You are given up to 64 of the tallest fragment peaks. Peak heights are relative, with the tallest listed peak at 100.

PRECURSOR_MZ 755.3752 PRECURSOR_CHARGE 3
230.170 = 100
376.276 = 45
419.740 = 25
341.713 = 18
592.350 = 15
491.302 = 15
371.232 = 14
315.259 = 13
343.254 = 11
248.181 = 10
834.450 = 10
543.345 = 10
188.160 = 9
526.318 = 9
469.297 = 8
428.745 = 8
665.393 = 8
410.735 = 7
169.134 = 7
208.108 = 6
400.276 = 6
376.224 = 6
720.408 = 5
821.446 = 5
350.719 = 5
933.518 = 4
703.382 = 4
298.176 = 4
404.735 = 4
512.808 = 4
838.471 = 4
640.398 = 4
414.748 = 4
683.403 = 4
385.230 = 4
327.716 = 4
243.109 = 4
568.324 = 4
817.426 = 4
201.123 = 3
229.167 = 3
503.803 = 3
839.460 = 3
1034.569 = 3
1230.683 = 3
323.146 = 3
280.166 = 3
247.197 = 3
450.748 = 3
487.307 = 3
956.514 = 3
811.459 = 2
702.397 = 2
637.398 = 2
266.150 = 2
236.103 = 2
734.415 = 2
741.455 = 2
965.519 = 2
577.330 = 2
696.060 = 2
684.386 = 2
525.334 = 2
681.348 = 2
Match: [+229.1629]-IGSGRS[+79.9663]S[+79.9663]PVTVNQTDK[+229.1629] 80%; [+229.1629]-IGS[+79.9663]GRSS[+79.9663]PVTVNQTDK[+229.1629] 10%
Protein: Neuron navigator 3 (NAV3, Q8IVL0)
Protein positions: 1184-1199
Fragment matches for the leading candidate: tag ion 230.170; y1+ 376.276; b5-H2O++ 341.713; y3+ 592.350; y2+ 491.302; a1+ 315.259; b1+ 343.254; y5+ 834.450; b4-H2O+ 526.318; b3-H2O+ 469.297; b2+ 400.276; y4+ 720.408; b5++ 350.719; y6+ 933.518; y4-NH3+ 703.382; int. PVT 298.176; b5-NH3+ 683.403; b6-H3PO4++ 385.230; y5-NH3+ 817.426; y7+ 1034.569; y9+ 1230.683; int. PVT-H2O 280.166; b3+ 487.307; y4-H2O+ 702.397

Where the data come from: The sample under study is from Homo sapiens. Recorded for this sample: strain: SGBS; material: preadipocyte cells; extract: TiO2-enriched phosphopeptides; multiplexed conditions: control and GPR146 knockdown, 3 replicates each. Proteolysis was carried out with trypsin. Instrument used: Orbitrap Fusion Lumos. Fragmentation used: HCD.